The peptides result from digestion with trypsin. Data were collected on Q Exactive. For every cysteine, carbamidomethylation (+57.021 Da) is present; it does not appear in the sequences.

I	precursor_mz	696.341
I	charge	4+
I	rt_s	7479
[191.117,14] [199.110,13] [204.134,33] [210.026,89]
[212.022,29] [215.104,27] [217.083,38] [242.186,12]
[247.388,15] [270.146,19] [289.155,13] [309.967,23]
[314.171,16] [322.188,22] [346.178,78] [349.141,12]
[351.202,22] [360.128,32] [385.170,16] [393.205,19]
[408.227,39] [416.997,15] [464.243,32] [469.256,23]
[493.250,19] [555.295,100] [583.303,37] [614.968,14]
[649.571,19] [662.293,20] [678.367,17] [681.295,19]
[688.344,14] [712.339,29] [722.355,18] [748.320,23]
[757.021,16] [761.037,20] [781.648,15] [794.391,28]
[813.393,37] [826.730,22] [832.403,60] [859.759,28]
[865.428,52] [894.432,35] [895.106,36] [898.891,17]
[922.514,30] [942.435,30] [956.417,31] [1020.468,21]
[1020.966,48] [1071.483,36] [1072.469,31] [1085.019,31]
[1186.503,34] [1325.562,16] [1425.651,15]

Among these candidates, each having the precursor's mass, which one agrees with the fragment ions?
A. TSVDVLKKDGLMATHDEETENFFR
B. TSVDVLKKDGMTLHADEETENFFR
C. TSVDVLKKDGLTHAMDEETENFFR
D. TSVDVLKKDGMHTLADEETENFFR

A; TSVDVLKKDGLMATHDEETENFFR. b and y ion matches: 17 for A, 15 for B, 15 for C and 15 for D.

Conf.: confident
Peak identities: b3-18 270.146 | internal VDV 314.171 | y2 322.188 | b4-18 385.170 | y3 469.256 | y4 583.303 | y10(2+) 662.293 | y5 712.339 | y12(2+) 748.320 | y19(3+) 761.037 | y6 813.393 | y21(3+) 832.403 | y22(3+) 865.428 | y23(3+) 894.432 | y15(2+) 898.891 | y7 942.435 | y16(2+) 956.417 | y17(2+) 1020.468 | y17(2+) isotope 1020.966 | y8 1071.483 | y9 1186.503